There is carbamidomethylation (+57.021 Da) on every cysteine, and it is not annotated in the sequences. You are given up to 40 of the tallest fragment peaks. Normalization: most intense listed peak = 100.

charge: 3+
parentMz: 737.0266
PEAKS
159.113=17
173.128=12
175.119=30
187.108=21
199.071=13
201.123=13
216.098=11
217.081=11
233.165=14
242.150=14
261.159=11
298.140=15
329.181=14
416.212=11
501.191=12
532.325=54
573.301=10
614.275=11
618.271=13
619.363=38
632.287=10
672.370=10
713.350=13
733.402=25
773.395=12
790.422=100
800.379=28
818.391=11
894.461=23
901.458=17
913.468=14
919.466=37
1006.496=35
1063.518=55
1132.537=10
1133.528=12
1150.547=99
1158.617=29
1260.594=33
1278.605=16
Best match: VSESSGALSLQSGSEGNSPFIR (prob. 0.99)
PTMs: none | Calculated mass: 2208.0659 Da | Precursor mass error: -3.6 ppm | Explained intensity: 89% | Backbone bonds with an ion: 13 of 21 | Measured neutral mass: 2208.058 Da | Order not fixed by the main ion series: V1-S2, E3-A7, L8-S9, P19-I21
Matched peaks: 159.113 -> a2, 173.128 -> LS-CO internal, 175.119 -> y1, 187.108 -> b2, 199.071 -> SE-H2O internal, 201.123 -> LS internal, 216.098 -> QS internal, 217.081 -> SE internal, 233.165 -> FI-CO internal, 242.150 -> LQ internal, 261.159 -> FI internal, 298.140 -> b3-H2O, 329.181 -> SLQ internal, 416.212 -> SLQS internal, 532.325 -> y4, 618.271 -> b7, 619.363 -> y5, 713.350 -> b8-H2O, 733.402 -> y6, 773.395 -> y7-NH3, 790.422 -> y7, 800.379 -> b9-H2O, 818.391 -> b9, 901.458 -> y8-H2O, 913.468 -> b10-H2O, 919.466 -> y8, 1006.496 -> y9, 1063.518 -> y10, 1132.537 -> y11-H2O, 1133.528 -> y11-NH3, 1150.547 -> y11, 1260.594 -> y12-H2O, 1278.605 -> y12

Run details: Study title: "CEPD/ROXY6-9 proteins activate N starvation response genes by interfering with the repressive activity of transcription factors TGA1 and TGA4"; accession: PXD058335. This sample is of Arabidopsis thaliana origin. The sample: strain: Col-0; material: root; treatment: biotin 150 µM, 1 h; extract: streptavidin pull-down of biotinylated proteins. The protease used was trypsin. The mass spectrometer used for acquisition was Q Exactive HF. Charge deconvolution was applied to those fragments whose charge was readable.